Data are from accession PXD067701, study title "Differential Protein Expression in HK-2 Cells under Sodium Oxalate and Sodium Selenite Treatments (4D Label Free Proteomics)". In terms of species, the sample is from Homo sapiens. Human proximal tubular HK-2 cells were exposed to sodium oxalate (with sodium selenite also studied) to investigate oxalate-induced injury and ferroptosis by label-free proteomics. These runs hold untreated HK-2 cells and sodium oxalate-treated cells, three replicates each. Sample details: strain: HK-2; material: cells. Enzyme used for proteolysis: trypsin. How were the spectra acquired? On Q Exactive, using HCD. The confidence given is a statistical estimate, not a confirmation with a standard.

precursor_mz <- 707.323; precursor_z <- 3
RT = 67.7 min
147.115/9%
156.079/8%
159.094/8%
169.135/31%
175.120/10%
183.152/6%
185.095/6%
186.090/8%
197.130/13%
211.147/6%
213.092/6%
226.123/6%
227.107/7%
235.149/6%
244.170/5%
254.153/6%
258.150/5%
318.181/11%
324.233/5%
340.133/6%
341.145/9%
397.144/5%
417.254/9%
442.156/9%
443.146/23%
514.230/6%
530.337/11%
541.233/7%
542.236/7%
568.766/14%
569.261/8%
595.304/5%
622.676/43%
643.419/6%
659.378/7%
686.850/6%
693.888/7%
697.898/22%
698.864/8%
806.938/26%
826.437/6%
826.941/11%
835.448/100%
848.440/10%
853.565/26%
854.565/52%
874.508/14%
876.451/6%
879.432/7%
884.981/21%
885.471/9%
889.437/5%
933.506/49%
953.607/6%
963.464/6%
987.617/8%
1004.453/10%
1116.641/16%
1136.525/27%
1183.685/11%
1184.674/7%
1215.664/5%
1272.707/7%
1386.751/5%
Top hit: ANFFSASC(cam)VPC(cam)ADQSSFPK
Est. probability: 0.55
Alternative assignments: another sequence or form (prob. 0.45)
Measured neutral mass: 2118.947 Da
What each peak is:
ion	m/z
y1	147.115
y2	244.170
y8	879.432
y10	1136.525
y10++	568.766
b2	186.090